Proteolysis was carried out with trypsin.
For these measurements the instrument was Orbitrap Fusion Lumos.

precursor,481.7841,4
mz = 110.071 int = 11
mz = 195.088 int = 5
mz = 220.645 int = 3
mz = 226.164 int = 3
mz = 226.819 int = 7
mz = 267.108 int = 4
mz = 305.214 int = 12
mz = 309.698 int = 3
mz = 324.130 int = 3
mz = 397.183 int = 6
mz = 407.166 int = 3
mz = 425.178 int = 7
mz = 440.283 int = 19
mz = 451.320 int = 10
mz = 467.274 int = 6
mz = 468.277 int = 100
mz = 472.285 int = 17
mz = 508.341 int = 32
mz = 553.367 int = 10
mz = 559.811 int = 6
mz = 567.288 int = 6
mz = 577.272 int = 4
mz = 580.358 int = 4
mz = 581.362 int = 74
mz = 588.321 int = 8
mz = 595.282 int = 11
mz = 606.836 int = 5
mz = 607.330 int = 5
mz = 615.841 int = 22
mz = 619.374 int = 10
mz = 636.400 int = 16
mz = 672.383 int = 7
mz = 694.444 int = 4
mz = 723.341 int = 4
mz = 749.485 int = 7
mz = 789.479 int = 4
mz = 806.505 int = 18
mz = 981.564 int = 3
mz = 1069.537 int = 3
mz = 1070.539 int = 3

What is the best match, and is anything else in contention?
1. [TMTpro]-YLLGTEHGIQGK[TMTpro], confident

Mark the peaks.
110.071 = immonium H | 195.088 = int(HG) | 226.164 = y1++ | 267.108 = int(EH) | 305.214 = whole tag | 324.130 = int(EHG) | 425.178 = int(GTEH) | 440.283 = a1 | 451.320 = y1 | 468.277 = b1 | 472.285 = y6++ | 508.341 = y2 | 553.367 = a2 | 559.811 = b7++ | 581.362 = b2 | 588.321 = b8++ | 606.836 = y9-H2O++ | 607.330 = y9-NH3++ | 615.841 = y9++ | 619.374 = y3-NH3 | 636.400 = y3 | 672.383 = y10++ | 694.444 = b3 | 749.485 = y4 | 789.479 = y5-NH3 | 806.505 = y5 | 981.564 = b6